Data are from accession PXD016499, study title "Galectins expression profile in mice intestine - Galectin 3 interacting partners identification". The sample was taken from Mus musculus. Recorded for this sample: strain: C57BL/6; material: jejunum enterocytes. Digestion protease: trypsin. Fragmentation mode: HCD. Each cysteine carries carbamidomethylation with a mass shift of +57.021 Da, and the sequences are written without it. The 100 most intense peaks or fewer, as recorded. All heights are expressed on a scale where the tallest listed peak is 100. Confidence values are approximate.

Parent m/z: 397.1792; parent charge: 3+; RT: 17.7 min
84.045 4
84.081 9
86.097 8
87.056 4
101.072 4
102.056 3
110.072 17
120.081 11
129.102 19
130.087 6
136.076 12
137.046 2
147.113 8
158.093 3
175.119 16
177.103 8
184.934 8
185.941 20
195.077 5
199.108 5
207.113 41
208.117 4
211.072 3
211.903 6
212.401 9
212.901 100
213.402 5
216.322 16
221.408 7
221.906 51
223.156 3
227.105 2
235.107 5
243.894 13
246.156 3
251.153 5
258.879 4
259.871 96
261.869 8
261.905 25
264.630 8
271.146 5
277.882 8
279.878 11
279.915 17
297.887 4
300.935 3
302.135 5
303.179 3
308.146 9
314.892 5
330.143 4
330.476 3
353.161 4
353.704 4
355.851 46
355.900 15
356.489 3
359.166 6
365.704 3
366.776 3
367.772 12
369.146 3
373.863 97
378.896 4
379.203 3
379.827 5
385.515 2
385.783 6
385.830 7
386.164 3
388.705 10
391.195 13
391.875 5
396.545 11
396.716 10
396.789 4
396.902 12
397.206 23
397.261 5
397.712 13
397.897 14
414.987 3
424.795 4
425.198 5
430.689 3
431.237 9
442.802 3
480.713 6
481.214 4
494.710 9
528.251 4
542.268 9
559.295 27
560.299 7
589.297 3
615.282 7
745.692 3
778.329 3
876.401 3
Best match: NPEAYSHSER (confidence 90%)
Calculated mass: 1188.5160 Da; Precursor error: -0.2 ppm; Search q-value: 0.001; Protein's organism: Mus musculus; Observed mass: 1188.516 Da; Residues the ladder does not order: P2-E3, A4-Y5, S8-E9
Annotation: 175.119 -> y1; 391.195 -> y3; 528.251 -> y4; 264.630 -> y4++; 615.282 -> y5; 308.146 -> y5++; 425.198 -> y7++; 359.166 -> y9+++; 158.093 -> y1-NH3; 480.713 -> y8-H2O++; 195.077 -> b2-NH3; 87.056 -> a1; 84.045 -> Imm-E-H2O; 102.056 -> Imm-E; 110.072 -> Imm-H; 136.076 -> Imm-Y; 481.214 -> y8-H2O++ M+1